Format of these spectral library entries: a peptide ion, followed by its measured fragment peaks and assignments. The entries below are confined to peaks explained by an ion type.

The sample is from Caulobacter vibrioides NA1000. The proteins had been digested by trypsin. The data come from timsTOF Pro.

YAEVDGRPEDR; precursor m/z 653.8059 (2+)
290.147 2 y2
364.150 3 b3
365.186 2 y6(2+)
516.238 4 y4
536.753 2 y9(2+)
1017.467 1 b9
1055.482 1 y9-NH3
1132.494 3 b10
1306.601 100 parent
Conf.: firm

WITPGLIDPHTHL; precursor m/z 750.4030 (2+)
269.158 1 y2
272.175 47 a2
300.168 24 b2
352.204 2 y3-H2O
370.212 12 y3
401.216 20 b3
451.193 2 int DPHT
496.276 14 int PGLID
501.765 4 y9(2+)
507.269 4 y4
586.303 3 y5-H2O
604.319 67 y5
701.346 3 y6-H2O
719.347 15 y6
741.406 1 parent-H2O(2+)
832.428 12 y7
878.470 2 b8-H2O
896.481 3 b8
945.511 3 y8
1002.535 6 y9
1081.579 2 y10-H2O
1099.592 100 y10
1182.629 9 y11-H2O
1200.634 76 y11
1499.791 13 parent
Conf.: firm

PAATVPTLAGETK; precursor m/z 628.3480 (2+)
240.133 14 b3
288.116 3 int GET
313.189 3 a4
323.170 18 b4-H2O
341.181 32 b4
351.200 5 y7-H2O(2+)
412.252 3 a5
422.238 26 b5-H2O
434.222 5 y4
440.251 22 b5
505.263 8 y5
537.300 4 b6
618.338 5 y6
619.349 5 parent-H2O(2+)
619.826 2 parent-NH3(2+)
638.342 3 b7
719.397 3 y7
798.448 6 y8-H2O
816.447 100 y8
915.515 14 y9
1016.552 10 y10
1087.597 19 y11
1158.652 6 y12
1255.692 89 parent
Conf.: firm

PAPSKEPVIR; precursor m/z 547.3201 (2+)
288.204 2 y2
313.186 3 int PSK
335.171 1 b4-H2O
353.182 2 b4
371.236 3 y6(2+)
414.755 3 y7(2+)
467.300 3 y4-NH3
484.323 15 y4
538.810 2 parent-NH3(2+)
592.310 1 b6-H2O
596.349 6 y5-NH3
613.364 9 y5
741.463 7 y6
788.441 1 b8-H2O
828.491 3 y7
829.487 3 y7 iso1
907.540 5 y8-H2O
925.546 100 y8
996.584 21 y9
Conf.: firm